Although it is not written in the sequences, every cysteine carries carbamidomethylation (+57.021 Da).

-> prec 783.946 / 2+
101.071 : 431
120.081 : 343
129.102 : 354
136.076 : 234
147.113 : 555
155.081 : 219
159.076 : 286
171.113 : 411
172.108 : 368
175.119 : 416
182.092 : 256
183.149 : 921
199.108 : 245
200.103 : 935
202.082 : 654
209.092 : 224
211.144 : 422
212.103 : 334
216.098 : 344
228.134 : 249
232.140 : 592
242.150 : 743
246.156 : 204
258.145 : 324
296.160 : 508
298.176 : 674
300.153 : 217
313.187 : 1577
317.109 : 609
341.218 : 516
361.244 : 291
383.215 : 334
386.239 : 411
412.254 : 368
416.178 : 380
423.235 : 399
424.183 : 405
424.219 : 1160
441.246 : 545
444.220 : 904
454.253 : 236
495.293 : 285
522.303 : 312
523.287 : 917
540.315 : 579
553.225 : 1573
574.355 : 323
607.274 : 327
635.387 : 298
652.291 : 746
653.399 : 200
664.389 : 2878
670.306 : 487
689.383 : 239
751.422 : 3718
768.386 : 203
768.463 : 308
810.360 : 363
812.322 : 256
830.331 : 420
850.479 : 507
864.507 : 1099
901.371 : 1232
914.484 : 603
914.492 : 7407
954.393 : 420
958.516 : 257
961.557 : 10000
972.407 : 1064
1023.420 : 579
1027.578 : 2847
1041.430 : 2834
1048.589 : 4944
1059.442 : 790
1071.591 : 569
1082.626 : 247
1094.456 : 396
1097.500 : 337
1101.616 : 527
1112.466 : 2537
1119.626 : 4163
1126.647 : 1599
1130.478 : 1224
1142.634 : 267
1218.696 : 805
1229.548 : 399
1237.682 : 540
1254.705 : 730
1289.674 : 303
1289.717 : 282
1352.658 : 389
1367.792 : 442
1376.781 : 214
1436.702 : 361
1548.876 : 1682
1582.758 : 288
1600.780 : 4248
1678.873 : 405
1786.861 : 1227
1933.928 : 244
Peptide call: QALQVLPQDNVTLK - 99%
Mods: none | Formula: C69H119N19O22 | Theoretical neutral mass: 1565.8777 Da | Neutral mass: 1565.877 Da
Fragment annotation: a1 (101.071); y1-H2O (129.102); y1 (147.113); a2 (172.108); b2-H2O (182.092); b2 (200.103); b3-NH3 (296.160); b3 (313.187); LQV internal (341.218); y3 (361.244); ALQV internal (412.254); b4-H2O (423.235); b4-NH3 (424.219); b4 (441.246); b5-H2O (522.303); b5-NH3 (523.287); b5 (540.315); y5 (574.355); b6-H2O (635.387); b6 (653.399); y6 (689.383); y8 (914.492); y9 (1027.578); y10 (1126.647); y11-NH3 (1237.682); y11 (1254.705); b12-H2O (1289.674); y12 (1367.792)

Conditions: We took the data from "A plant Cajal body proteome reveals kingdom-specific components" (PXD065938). Origin (species): Nicotiana benthamiana. Recorded for this sample: material: leaf nuclear fractions and isolated Cajal bodies; extract: fluorescence-activated sorted nuclei and particles, crosslink reversed; method: label-free, Orbitrap Exploris 480, top20 HCD; pooled peak list. Proteolysis was carried out with trypsin. The software merged each recognised isotope cluster into one peak at charge 1.